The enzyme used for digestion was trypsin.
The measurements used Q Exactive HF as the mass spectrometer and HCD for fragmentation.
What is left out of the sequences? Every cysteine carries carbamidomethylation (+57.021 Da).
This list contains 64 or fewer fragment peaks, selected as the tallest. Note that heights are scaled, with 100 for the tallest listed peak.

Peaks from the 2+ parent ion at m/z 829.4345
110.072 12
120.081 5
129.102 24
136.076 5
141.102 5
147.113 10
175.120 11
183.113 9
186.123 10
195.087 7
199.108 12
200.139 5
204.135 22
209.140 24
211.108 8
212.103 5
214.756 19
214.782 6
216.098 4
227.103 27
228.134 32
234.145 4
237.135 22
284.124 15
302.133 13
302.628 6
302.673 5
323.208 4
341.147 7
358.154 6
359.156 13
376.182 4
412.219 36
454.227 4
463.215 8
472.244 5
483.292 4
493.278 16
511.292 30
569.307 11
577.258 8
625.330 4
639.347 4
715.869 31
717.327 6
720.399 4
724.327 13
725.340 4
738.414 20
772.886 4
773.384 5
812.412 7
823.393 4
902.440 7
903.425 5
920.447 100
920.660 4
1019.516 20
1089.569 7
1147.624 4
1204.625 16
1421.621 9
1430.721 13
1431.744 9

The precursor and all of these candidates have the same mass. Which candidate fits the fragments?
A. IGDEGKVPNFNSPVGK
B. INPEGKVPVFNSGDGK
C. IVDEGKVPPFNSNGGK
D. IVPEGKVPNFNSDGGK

B = INPEGKVPVFNSGDGK.

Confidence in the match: almost certain, 99%
Peak labels:
mz,ion
920.447,y9
412.219,internal-PEGK
228.134,b2
715.869,y14^2
227.103,internal-PE
129.102,y1-H2O
204.135,y2
1019.516,y10
738.414,b7
1204.625,y12
284.124,internal-PEG
724.327,y7
1430.721,y14
302.133,y3-NH3
359.156,y4-NH3
199.108,internal-PE-CO
147.113,y1
186.123,y2-H2O
577.258,y6
211.108,b2-NH3
463.215,y5
341.147,internal-NPE
902.440,y9-H2O
903.425,y9-NH3
200.139,a2
120.081,imm. F
212.103,internal-NP
773.384,y15^2 M+1
772.886,y15^2
454.227,b4
1147.624,y11
720.399,b7-H2O
823.393,y8
376.182,y4
639.347,b6